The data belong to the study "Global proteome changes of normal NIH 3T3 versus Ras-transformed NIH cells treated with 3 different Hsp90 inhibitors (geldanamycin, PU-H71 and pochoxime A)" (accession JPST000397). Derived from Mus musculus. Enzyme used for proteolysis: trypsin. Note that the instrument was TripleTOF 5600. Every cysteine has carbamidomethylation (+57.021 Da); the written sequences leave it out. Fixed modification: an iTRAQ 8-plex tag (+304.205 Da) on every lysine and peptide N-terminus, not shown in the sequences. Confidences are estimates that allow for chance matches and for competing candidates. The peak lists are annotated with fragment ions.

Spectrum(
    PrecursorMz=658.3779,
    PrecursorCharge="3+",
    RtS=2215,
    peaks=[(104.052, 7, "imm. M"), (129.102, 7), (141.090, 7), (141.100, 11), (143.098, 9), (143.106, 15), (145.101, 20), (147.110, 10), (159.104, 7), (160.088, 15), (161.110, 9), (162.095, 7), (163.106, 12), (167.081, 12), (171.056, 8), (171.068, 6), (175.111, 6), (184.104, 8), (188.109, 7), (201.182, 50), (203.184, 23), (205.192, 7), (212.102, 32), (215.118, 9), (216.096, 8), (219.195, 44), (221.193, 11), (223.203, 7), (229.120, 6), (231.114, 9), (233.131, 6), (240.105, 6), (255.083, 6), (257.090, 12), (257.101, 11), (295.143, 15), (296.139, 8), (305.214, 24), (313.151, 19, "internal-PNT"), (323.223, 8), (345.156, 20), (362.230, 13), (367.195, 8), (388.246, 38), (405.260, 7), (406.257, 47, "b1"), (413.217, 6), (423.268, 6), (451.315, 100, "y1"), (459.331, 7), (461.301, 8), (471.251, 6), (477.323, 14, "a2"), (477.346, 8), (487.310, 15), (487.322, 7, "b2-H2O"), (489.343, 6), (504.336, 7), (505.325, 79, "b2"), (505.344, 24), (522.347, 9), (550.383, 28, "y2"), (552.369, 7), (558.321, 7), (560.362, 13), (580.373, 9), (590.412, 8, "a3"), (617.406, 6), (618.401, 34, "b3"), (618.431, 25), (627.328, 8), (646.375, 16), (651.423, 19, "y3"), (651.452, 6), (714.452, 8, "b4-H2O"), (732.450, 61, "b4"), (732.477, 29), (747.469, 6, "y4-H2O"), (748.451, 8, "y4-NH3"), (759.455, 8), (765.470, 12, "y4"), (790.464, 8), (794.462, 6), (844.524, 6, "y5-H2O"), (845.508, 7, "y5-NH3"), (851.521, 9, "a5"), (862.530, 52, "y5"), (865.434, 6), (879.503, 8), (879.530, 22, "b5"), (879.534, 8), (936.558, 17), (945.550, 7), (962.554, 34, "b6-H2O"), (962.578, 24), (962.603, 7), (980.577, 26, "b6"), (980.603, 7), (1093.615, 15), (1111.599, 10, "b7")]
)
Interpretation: TVINFTMPNTVK
Confidence: 99%
Modified residues: only the fixed ones
Molecular formula: C75[13C]14H149N21[15N]2O24S
Intensity explained: 40%
Cleavages seen: 11 of 11
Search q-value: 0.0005
From protein: Probable ATP-dependent RNA helicase DDX27 (Ddx27, Q921N6)
Protein positions: 500-511
Organism: Mus musculus
Precursor neutral mass: 1972.112 Da